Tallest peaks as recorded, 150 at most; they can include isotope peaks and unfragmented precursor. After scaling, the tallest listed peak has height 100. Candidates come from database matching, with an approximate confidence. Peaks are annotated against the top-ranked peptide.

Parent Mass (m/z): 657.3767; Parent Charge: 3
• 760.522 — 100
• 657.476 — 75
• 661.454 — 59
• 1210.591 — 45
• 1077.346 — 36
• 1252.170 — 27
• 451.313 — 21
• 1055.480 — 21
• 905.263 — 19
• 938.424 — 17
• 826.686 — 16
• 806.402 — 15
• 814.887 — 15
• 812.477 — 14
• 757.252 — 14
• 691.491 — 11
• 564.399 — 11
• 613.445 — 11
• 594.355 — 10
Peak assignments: 451.31 [y1]; 564.40 [y2]; 661.45 [y3]; 760.52 [y4]; 594.36 [b3]; 1210.59 [b8]
Top hit: [TMTpro]-AAFERESDVPLK[TMTpro] (confidence 90%)
Modifications: a TMTpro tag on the N-terminus and a TMTpro tag on K12
Formula: C76[13C]14H146N18[15N]4O26
Theoretical neutral mass: 1969.1130 Da
Precursor mass error: -2.4 ppm
Bonds covered: 5 of 11
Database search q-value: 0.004
Source protein: Myeloid-derived growth factor (MYDGF, Q969H8)
Position in protein: 126-137
Order not shown by the fragments: A1-F3, E4-D8

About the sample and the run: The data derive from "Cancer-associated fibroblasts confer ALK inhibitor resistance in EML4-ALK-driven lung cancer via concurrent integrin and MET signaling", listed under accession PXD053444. The sample is from Homo sapiens. Conditions of this sample: run type: fraction series; extract: whole proteome (no phospho-enrichment); tmt channels: vehicle (DMSO) or ALK inhibitor (AL1), monoculture or coculture with fibroblasts, 4 replicates each; fraction: 12. Protease for the digest: trypsin. Instrument | Q Exactive.